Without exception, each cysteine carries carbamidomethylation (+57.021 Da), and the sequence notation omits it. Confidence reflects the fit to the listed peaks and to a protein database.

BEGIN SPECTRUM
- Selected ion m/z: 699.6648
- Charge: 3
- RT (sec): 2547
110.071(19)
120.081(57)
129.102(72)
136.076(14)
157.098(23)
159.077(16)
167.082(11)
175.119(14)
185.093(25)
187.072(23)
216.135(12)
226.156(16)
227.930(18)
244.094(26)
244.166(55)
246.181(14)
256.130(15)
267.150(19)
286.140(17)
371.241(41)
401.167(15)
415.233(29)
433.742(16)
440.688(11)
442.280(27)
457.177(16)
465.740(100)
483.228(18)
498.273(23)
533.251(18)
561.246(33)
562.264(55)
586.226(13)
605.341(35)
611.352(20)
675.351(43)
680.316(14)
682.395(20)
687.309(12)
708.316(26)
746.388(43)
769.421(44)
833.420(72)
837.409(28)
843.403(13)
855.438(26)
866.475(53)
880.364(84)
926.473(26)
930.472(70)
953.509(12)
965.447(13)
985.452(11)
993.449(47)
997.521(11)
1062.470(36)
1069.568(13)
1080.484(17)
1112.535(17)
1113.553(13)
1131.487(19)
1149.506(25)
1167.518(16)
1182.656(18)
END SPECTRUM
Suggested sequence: FFEHFGDLSSPSAIM[+15.9949]GNPK (near certain, 99%)
Formula: C95H137N23O29S | Error: +2.5 ppm | Intensity explained: 71% | Bond coverage: 13 of 18 | Order not shown by the fragments: F1-E3, G6-D7, G16-N17, P18-K19
Annotation:
imm(H): 110.071
imm(F): 120.081
y(1)-H2O: 129.102
internal-SP-CO: 157.098
internal-SA: 159.077
internal-SP-H2O: 167.082
internal-SP: 185.093
y(2)-H2O: 226.156
y(2): 244.166
internal-PSA: 256.130
a(2): 267.150
internal-GDL: 286.140
y(4): 415.233
y(9)-CH4SO^2: 433.742
b(7)^2: 440.688
y(9)^2: 465.740
a(4): 533.251
b(4): 561.246
y(5): 562.264
y(6)-CH4SO: 611.352
y(6): 675.351
a(5): 680.316
b(5): 708.316
y(7): 746.388
y(8)-CH4SO: 769.421
y(8): 833.420
y(16)^2: 837.409
y(9)-CH4SO: 866.475
b(7): 880.364
y(9): 930.472
y(10)-CH4SO: 953.509
a(8): 965.447
b(8): 993.449
b(9)-H2O: 1062.470
b(9): 1080.484
b(10)-H2O: 1149.506
b(10): 1167.518

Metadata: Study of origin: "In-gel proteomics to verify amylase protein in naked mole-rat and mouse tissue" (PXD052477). Species listed for the study: Mus musculus and Heterocephalus glaber. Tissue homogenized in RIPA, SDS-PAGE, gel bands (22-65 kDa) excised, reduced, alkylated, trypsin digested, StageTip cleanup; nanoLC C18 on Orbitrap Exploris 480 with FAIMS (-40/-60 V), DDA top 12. The sample: extract: in-gel tryptic digest. Enzymatic digestion was performed using trypsin. Run on Orbitrap Exploris 480, fragmented with HCD.